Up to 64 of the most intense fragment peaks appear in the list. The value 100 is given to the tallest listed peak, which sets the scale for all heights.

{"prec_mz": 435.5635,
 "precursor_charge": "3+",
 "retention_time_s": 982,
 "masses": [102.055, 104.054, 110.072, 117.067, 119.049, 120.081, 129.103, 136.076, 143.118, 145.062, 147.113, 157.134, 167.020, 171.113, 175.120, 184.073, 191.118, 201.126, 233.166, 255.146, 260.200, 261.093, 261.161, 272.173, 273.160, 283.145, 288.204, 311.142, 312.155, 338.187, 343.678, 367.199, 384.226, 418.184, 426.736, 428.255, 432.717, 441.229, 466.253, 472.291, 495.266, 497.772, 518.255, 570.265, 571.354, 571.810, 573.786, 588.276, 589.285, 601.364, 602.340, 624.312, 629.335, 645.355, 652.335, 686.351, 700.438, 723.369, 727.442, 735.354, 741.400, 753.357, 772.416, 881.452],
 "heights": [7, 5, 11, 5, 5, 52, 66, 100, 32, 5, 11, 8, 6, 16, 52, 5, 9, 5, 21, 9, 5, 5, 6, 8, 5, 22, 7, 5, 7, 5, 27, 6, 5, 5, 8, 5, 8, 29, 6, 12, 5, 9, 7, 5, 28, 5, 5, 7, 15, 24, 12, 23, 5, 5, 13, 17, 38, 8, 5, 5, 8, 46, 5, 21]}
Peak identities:
- imm. Y, 136.076
- imm. F, 120.081
- y1, 175.120
- y6, 753.357
- y7(2+), 441.229
- y5, 624.312
- a2, 283.145
- internal FI-28, 233.166
- y7, 881.452
- y8(2+), 497.772
- y7-17(2+), 432.717
- imm. E, 102.055
- internal FI, 261.161
- y2, 338.187
- internal IKEG, 428.255
- b2, 311.142
Candidate peptides:
#1 YFIKEGTQYR	near certain
Molecular formula: C61H89N15O17 | Calculated mass: 1303.6561 Da | Precursor mass error: +9.6 ppm | Share of listed intensity explained: 44% | From protein: protein-glutamate O-methyltransferase (cheR-2, Q72AC1) | Position in protein: 191-200 | Organism: Nitratidesulfovibrio vulgaris | Observed mass: 1303.669 Da

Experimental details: Species in the dataset: Nitratidesulfovibrio vulgaris str. Hildenborough and Methanococcus maripaludis S2. Experimental condition: material: whole cells; medium: CCMA medium, anaerobic, 37 °C; time: stationary phase. Digestion: trypsin. Spectra from Orbitrap Exploris 480, fragmentation method HCD.